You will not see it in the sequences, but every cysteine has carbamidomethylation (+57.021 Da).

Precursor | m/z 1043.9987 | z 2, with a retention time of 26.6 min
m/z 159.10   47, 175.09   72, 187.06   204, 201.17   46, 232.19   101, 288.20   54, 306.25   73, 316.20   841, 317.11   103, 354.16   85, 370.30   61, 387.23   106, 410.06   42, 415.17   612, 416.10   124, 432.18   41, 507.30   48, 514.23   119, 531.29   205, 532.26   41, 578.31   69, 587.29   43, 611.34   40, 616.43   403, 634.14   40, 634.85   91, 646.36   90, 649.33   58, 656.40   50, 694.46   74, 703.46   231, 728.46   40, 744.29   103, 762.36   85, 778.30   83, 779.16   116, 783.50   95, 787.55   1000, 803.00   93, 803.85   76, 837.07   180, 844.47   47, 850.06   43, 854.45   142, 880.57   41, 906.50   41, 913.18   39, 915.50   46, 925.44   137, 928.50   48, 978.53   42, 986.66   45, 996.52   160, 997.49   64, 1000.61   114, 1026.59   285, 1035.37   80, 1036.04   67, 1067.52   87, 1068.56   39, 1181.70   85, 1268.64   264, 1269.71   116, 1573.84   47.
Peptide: DAEVVPAHSNAAAAHDVAEGR [almost certain]
Modifications: none
Monoisotopic mass: 2085.9828 Da
Error: +0.0 ppm
Intensity explained: 70%
Organism: Mycolicibacterium smegmatis
Neutral mass: 2085.983 Da
Labelled peaks: 787.55 y16^2, 316.20 b3, 415.17 b4, 1268.64 y13, 703.46 y14^2, 531.29 y5, 187.06 b2, 837.07 y17^2, 996.52 y10, 854.45 y8, 925.44 y9, 416.10 b4+i, 514.23 b5, 1269.71 y13+i, 387.23 a4, 232.19 y2, 783.50 y7, 634.85 y13^2, 646.36 y6, 1067.52 y11, 1181.70 y12, 694.46 y14-H2O^2, 175.09 y1, 997.49 y10+i, 288.20 a3, 928.50 b19^2, 159.10 a2, 1573.84 y16, 986.66 y20^2, 978.53 y10-H2O, 532.26 y5+i, 432.18 y4, 906.50 b9, 611.34 b6, 1068.56 y11+i

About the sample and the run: Material from Mycolicibacterium smegmatis was analysed. The sample: material: whole cells; medium: Middlebrook 7H9; time: mid-exponential phase (OD600 0.8); genotype: wild type. The digestion used trypsin. Analysis was carried out on Orbitrap Fusion. Fragment masses are of low resolution, good to about 0.5 m/z.